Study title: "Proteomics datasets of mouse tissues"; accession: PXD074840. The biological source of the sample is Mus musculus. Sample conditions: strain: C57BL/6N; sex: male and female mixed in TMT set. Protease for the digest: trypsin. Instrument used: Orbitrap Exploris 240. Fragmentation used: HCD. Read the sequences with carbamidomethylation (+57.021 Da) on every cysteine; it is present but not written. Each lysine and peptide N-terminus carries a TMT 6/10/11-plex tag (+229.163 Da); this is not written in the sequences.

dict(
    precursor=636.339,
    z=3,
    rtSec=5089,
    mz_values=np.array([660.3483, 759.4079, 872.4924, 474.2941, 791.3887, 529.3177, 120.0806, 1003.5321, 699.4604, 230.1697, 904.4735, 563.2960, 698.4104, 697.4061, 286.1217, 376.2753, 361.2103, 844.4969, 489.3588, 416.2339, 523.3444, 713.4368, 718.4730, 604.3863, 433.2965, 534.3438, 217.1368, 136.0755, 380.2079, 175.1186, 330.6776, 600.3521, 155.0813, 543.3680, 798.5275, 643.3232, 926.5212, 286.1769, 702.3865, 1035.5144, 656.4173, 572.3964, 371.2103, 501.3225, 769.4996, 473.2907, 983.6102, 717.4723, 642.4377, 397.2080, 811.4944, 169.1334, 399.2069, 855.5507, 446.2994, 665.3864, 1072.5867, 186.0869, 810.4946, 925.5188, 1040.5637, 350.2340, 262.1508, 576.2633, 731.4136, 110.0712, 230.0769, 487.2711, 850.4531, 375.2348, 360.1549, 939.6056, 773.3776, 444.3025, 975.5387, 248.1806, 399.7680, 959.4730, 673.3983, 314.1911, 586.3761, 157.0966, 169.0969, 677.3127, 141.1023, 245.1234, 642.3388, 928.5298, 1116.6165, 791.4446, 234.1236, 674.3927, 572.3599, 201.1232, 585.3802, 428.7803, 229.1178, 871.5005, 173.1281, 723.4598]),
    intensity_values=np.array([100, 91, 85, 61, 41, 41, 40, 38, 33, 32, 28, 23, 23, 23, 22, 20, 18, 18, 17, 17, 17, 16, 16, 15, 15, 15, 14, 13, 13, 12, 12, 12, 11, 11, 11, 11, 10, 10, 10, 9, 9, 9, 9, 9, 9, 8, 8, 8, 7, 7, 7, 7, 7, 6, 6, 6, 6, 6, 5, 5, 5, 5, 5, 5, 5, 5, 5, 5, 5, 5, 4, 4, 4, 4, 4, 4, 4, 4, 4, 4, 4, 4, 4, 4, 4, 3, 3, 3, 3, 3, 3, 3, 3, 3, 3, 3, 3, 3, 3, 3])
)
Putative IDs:
1) MLPMGLMIMPGMISR (99%)
Mods: only the fixed ones | Molecular formula: C80[13C]4H148N19[15N]O19S5 | Calculated monoisotopic mass: 1905.9938 Da | From protein: Sodium/mannose cotransporter SLC5A10 (Slc5a10, Q5SWY8) | Taxon: Mus musculus | Observed mass: 1905.995 Da | Residues whose order the peaks leave open: P3-M4, G11-M12
Assigned peaks:
  155.0813 int(PG)
  173.1281 int(IS-CO)
  175.1186 y1
  201.1232 int(IS)
  230.1697 tag ion
  245.1234 y2-NH3
  262.1508 y2
  286.1217 int(PMG)
  330.6776 y6++
  361.2103 b1
  375.2348 y3
  399.2069 int(LPMG)
  446.2994 a2
  474.2941 b2
  563.2960 y5
  642.3388 y6-H2O
  643.3232 y6-NH3
  660.3483 y6
  674.3927 a4
  702.3865 b4
  731.4136 a5
  759.4079 b5
  773.3776 y7-H2O
  791.3887 y7
  844.4969 a6
  872.4924 b6
  904.4735 y8
  975.5387 a7
  1003.5321 b7
  1035.5144 y9
  1116.6165 b8